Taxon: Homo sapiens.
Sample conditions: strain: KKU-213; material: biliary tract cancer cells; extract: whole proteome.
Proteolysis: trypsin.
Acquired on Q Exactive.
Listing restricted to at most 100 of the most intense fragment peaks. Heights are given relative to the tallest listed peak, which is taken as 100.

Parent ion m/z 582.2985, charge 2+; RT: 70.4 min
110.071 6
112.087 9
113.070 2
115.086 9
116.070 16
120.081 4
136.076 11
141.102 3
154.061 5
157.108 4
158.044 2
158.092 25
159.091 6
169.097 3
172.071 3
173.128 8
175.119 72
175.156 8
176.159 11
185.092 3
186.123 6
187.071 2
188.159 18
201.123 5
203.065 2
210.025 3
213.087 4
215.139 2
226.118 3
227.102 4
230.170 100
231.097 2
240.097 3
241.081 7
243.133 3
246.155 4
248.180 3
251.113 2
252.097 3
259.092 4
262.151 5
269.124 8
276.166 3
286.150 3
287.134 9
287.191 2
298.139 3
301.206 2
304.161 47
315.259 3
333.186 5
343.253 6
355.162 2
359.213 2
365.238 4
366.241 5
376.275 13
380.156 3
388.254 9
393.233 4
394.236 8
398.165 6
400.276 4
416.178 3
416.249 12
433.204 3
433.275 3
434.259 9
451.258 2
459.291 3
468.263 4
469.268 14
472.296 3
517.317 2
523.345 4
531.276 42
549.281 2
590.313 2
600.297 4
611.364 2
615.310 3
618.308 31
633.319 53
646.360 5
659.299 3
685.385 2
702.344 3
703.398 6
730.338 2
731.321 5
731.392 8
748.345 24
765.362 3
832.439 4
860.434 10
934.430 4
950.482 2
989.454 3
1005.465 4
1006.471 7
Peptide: [TMT6plex]-WN[Deamidated]SIEER
Reliability: secure
Competing matches: n/a
PTMs: a TMT 6/10/11-plex tag on the N-terminus and deamidation on N2
Molecular formula: C48[13C]4H79N12[15N]O17
Error: +0.3 ppm
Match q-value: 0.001
Protein: E3 ubiquitin-protein ligase CHIP (STUB1, Q9UNE7)
Taxon: Homo sapiens
Stretches of unproven order: none
Fragment matches: 230.17 tag ion; 175.12 y1; 633.32 y5; 304.16 y2; 531.28 b2; 618.31 b3; 158.09 y1-17; 748.35 y6; 416.25 b1; 860.43 b5; 112.09 imm. R-17; 287.13 y2-17; 388.25 a1; 173.13 internal SI-28; 731.39 b4; 241.08 internal EE-18; 703.40 a4; 159.09 imm. W; 201.12 internal SI; 731.32 y6-17; 600.30 b3-18; 832.44 a5; 157.11 y1-18; 259.09 internal EE; 243.13 internal IE; 615.31 y5-18; 416.18 y3-17; 286.15 y2-18; 433.20 y3; 590.31 a3; 231.10 internal EE-28; 203.07 internal N[Deamidated]S; 215.14 internal IE-28; 730.34 y6-18